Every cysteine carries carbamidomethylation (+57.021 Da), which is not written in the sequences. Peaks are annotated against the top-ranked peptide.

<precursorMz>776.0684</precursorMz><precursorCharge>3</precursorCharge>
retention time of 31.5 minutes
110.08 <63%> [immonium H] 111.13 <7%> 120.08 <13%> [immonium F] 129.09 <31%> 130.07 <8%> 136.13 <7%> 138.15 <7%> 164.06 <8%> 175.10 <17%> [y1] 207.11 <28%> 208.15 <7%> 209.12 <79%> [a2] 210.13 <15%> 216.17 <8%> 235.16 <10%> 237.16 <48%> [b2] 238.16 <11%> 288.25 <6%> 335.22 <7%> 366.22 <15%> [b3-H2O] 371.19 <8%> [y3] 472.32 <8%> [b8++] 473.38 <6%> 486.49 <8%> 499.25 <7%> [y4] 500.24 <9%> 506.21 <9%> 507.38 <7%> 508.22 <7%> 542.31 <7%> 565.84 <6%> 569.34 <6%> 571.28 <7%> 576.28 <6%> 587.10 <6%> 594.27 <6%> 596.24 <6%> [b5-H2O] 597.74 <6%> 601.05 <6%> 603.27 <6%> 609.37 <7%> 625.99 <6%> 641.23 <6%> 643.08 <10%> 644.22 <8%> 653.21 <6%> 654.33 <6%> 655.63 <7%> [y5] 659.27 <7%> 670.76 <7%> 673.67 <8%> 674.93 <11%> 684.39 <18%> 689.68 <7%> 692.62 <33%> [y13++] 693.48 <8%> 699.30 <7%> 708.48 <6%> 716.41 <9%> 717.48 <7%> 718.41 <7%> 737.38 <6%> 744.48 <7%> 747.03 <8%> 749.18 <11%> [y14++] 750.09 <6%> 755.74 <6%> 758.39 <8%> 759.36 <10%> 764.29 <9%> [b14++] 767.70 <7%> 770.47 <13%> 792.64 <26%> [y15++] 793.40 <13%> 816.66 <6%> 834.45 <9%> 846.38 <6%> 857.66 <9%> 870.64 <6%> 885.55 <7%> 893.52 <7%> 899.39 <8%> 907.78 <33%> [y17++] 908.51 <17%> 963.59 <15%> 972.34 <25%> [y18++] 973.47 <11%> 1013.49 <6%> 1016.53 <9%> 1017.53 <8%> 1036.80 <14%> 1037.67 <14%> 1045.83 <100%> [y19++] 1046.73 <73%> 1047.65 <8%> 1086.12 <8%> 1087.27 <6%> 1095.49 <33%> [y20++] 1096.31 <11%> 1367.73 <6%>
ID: HVFETESLPASNQSSGRKPVR (99%)
PTMs: none; Formula: C99H160N32O33; Intensity explained: 42%; Species: Mus musculus; Neutral mass: 2325.183 Da

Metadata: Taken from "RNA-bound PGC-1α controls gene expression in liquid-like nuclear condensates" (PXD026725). Species of origin: Mus musculus. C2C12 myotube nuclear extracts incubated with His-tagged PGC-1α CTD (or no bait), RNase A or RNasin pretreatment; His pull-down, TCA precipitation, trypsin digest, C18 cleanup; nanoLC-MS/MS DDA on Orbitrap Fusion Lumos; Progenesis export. The sample was digested using trypsin. MS2 resolution: low (0.5 m/z tolerance).